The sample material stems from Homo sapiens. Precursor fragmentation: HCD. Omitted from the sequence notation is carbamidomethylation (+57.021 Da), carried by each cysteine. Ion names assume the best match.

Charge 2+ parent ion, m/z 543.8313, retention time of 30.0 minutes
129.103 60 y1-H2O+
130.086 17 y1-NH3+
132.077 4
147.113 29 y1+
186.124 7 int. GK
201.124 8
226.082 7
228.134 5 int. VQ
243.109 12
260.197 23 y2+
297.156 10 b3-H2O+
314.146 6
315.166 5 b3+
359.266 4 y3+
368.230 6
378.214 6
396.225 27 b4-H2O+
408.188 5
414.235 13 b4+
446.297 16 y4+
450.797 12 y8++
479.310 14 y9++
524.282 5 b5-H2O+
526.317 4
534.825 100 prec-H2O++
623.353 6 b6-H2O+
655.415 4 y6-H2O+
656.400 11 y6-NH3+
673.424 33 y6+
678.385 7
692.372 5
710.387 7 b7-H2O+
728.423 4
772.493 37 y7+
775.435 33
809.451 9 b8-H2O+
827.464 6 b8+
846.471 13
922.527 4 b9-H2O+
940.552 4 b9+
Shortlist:
  EGKVQVSVLK 0.99
PTMs: none | Mass error: +3.3 ppm | Share of listed intensity explained: 79% | Cleavages seen: 8 of 9 | Source protein: Argininosuccinate synthase (ASS1, P00966) | Protein positions: 346-355 | Species: Homo sapiens | Measured neutral mass: 1085.648 Da | Order not fixed by the main ion series: Q5-V6
Apparently also in the isolation window: NQAPPGLYTK [z=2] - b2+ 243.109, b3+ 314.146, y6+ 678.385, y7+ 775.435, y8+ 846.471